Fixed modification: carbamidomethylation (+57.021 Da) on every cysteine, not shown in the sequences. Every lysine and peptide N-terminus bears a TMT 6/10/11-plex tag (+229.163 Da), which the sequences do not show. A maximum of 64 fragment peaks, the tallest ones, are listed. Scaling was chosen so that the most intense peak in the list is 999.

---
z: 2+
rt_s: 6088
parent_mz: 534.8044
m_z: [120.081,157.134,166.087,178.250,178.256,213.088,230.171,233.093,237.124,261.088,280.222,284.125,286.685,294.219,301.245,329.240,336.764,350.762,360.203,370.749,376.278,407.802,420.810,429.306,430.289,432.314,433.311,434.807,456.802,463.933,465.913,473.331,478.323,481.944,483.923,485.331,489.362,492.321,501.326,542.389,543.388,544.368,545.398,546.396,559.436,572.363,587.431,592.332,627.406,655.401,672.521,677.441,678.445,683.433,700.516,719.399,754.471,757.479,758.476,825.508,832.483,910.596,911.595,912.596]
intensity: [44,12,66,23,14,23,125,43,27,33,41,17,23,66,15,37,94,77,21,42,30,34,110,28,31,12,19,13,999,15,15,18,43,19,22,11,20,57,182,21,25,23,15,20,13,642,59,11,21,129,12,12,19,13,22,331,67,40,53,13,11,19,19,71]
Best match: VTAAM(ox)IAF
Probability correct: 99%
Other candidates: -
Calculated monoisotopic mass: 1067.5888 Da
Taxon: Desulfitobacterium hafniense
Specificity: one end was not made by the enzyme
Peaks accounted for: 572.363 b4, 719.399 b5, 501.326 b3, 655.401 b5-CH4SO, 230.171 whole tag, 166.087 y1, 120.081 immonium F, 329.240 b1, 430.289 b2, 237.124 y2, 544.368 a4, 473.331 a3, 301.245 a1, 832.483 b6

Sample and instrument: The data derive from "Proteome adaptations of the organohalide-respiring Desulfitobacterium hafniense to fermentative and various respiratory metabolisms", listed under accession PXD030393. The biological material was derived from Desulfitobacterium hafniense DCB-2. Recorded for this sample: strain: DCB-2; material: cells; extract: OFF-Gel peptide fraction; fraction: 06. The digest was prepared with trypsin. Instrument: Orbitrap Fusion Lumos; fragmentation: HCD.